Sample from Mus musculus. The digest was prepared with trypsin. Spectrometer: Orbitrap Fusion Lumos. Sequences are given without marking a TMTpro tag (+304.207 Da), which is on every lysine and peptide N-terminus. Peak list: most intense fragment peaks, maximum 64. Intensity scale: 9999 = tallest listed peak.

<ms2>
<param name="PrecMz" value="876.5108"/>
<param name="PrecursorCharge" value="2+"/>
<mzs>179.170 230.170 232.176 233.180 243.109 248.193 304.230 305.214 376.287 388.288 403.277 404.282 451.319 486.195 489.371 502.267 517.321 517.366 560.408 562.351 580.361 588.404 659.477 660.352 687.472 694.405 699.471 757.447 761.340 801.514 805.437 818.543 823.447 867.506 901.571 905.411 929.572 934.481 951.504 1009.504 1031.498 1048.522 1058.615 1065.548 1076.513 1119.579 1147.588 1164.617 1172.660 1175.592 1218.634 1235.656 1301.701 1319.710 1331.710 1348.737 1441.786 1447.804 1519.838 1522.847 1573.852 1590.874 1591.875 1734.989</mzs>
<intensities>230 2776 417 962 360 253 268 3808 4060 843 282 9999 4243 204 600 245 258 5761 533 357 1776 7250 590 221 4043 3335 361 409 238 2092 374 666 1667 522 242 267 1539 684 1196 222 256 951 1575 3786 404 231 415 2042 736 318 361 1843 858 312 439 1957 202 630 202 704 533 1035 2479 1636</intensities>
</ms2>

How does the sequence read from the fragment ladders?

The precursor at m/z 876.5108, charge 2+, has a neutral mass of 1751.007 Da.

Here is the y series, read from the C-terminus and starting from water plus a proton (19.018):
y1 451.319: +432.301 = K(+304.21)
y2 580.361: +129.042 = E
y3 694.405: +114.044 = N
y4 823.447: +129.042 = E
y5 951.504: +128.057 = Q
y6 1065.548: +114.044 = N
y7 1164.617: +99.069 = V
y8 1235.656: +71.039 = A
y9 1348.737: +113.081 = L/I
Step from the final y ion to the whole peptide (MH+): 403.28 = V with the terminal +304.21

b ladder, starting at 1.007 for a proton, read from the N-terminus:
b1 404.282: +403.275 = V with the terminal +304.21
b2 517.366: +113.084 = L/I
b3 588.404: +71.038 = A
b4 687.472: +99.068 = V
b5 801.514: +114.042 = N
b6 929.572: +128.058 = Q
b7 1058.615: +129.043 = E
b8 1172.660: +114.045 = N
b9 1301.701: +129.041 = E
What is left from the last b ion to MH+ less water: 432.30 = K(+304.21)

The matched peptide is VLAVNQENEK, calculated mass 1751.007 Da. Caveat: nothing in these steps tells L from I.

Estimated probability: 0.99
Fragment assignments: 243.109 = internal NQ; 305.214 = tag ion; 376.287 = a1; 404.282 = b1; 451.319 = y1; 486.195 = internal NQEN; 489.371 = a2; 517.366 = b2; 560.408 = a3; 562.351 = y2-H2O; 580.361 = y2; 588.404 = b3; 659.477 = a4; 687.472 = b4; 694.405 = y3; 801.514 = b5; 805.437 = y4-H2O; 823.447 = y4; 867.506 = prec-H2O²⁺; 929.572 = b6; 934.481 = y5-NH3; 951.504 = y5; 1048.522 = y6-NH3; 1058.615 = b7; 1065.548 = y6; 1147.588 = y7-NH3; 1164.617 = y7; 1172.660 = b8; 1218.634 = y8-NH3; 1235.656 = y8; 1301.701 = b9; 1331.710 = y9-NH3; 1348.737 = y9